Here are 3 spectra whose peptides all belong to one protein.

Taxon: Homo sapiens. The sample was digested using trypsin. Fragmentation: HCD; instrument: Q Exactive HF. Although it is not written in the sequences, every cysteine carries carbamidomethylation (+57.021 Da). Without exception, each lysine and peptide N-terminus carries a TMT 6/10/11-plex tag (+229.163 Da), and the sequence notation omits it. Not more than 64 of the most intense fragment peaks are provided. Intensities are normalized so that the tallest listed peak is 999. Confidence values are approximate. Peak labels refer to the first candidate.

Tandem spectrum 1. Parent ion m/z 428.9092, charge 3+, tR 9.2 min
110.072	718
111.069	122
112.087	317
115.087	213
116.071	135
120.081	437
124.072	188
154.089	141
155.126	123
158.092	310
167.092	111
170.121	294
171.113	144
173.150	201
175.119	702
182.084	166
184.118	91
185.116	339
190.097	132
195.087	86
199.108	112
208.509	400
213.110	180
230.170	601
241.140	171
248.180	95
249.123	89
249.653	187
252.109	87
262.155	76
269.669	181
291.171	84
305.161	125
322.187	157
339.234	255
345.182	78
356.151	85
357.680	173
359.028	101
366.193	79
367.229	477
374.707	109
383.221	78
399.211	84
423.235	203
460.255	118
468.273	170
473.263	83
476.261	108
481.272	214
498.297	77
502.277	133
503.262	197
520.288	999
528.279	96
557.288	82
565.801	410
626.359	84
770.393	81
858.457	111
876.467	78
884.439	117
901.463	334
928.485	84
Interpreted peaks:
m/z 175.119: y1 +R
m/z 322.187: y2 +F
m/z 423.235: y3 +T
m/z 520.288: y4 +P
m/z 367.229: b1 +H
m/z 184.118: b1^2
m/z 481.272: b2 +N
m/z 241.140: b2^2
m/z 383.221: b4^2 +QR
m/z 158.092: y1-NH3
m/z 305.161: y2-NH3
m/z 502.277: y4-H2O
m/z 503.262: y4-NH3
m/z 901.463: y7-NH3
m/z 374.707: b4-NH3^2
m/z 473.263: b6-H2O^2
m/z 339.234: a1
m/z 171.113: int PT-CO
m/z 199.108: int PT
m/z 249.123: int TF
m/z 399.211: int NQR
m/z 110.072: immonium H
m/z 112.087: immonium R-NH3
m/z 120.081: immonium F
m/z 230.170: tag ion
Putative peptide: HNQRPTFR
Posterior probability: 0.99

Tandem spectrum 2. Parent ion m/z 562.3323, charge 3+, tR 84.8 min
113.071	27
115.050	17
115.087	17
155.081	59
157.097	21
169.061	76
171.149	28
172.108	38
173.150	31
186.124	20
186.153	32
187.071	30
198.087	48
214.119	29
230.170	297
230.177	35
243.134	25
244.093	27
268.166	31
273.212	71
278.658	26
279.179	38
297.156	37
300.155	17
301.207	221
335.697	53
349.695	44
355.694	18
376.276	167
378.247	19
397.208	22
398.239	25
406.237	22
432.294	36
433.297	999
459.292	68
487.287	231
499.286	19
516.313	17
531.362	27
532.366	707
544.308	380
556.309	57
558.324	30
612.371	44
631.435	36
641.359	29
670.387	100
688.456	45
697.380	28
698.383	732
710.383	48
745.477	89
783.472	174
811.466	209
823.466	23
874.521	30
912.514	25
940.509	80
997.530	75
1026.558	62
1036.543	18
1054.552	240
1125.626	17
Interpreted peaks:
m/z 376.276: y1 +K
m/z 433.297: y2 +G
m/z 532.366: y3 +V
m/z 631.435: y4 +V
m/z 688.456: y5 +G
m/z 745.477: y6 +G
m/z 874.521: y7 +E
m/z 301.207: b1 +A
m/z 487.287: b2 +W
m/z 544.308: b3 +G
m/z 641.359: b4 +P
m/z 698.383: b5 +G
m/z 811.466: b6 +L
m/z 940.509: b7 +E
m/z 997.530: b8 +G
m/z 1054.552: b9 +G
m/z 1036.543: b9-H2O
m/z 273.212: a1
m/z 459.292: a2
m/z 516.313: a3
m/z 670.387: a5
m/z 783.472: a6
m/z 912.514: a7
m/z 1026.558: a9
m/z 115.050: int GG
m/z 155.081: int GP
m/z 157.097: int GV
m/z 169.061: int EG-H2O
m/z 187.071: int EG
m/z 214.119: int GGV
m/z 243.134: int LE
m/z 244.093: int EGG
m/z 268.166: int PGL
m/z 300.155: int GLE
m/z 397.208: int PGLE
m/z 230.170: tag ion
Putative peptide: AWGPGLEGGVVGK
Posterior probability: 0.99

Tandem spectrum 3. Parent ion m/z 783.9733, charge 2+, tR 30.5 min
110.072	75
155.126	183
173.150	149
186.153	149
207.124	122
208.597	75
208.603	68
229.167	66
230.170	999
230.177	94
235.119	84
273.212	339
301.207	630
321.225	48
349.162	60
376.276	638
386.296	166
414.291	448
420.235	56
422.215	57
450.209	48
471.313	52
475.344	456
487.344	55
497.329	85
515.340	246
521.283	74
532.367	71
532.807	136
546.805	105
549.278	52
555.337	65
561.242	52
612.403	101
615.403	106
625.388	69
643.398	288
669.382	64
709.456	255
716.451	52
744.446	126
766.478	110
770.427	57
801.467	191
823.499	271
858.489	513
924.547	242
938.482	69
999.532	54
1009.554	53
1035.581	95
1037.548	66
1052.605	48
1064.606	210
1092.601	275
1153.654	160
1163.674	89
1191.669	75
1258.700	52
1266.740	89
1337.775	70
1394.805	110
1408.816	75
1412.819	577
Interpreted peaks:
m/z 376.276: y1 +K
m/z 475.344: y2 +V
m/z 612.403: y3 +H
m/z 709.456: y4 +P
m/z 766.478: y5 +G
m/z 823.499: y6 +G
m/z 924.547: y7 +T
m/z 1052.605: y8 +Q
m/z 1153.654: y9 +T
m/z 1266.740: y10 +L
m/z 301.207: b1 +A
m/z 414.291: b2 +L
m/z 515.340: b3 +T
m/z 643.398: b4 +Q
m/z 744.446: b5 +T
m/z 801.467: b6 +G
m/z 858.489: b7 +G
m/z 1092.601: b9 +PH
m/z 546.805: b9^2
m/z 1191.669: b10 +V
m/z 1035.581: y8-NH3
m/z 497.329: b3-H2O
m/z 625.388: b4-H2O
m/z 273.212: a1
m/z 386.296: a2
m/z 487.344: a3
m/z 615.403: a4
m/z 716.451: a5
m/z 1064.606: a9
m/z 1163.674: a10
m/z 207.124: int PH-CO
m/z 235.119: int PH
m/z 349.162: int GGPH
m/z 110.072: immonium H
m/z 230.170: tag ion
Putative peptide: ALTQTGGPHVK
Posterior probability: 0.99

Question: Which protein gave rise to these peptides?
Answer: Filamin-A (FLNA, P21333).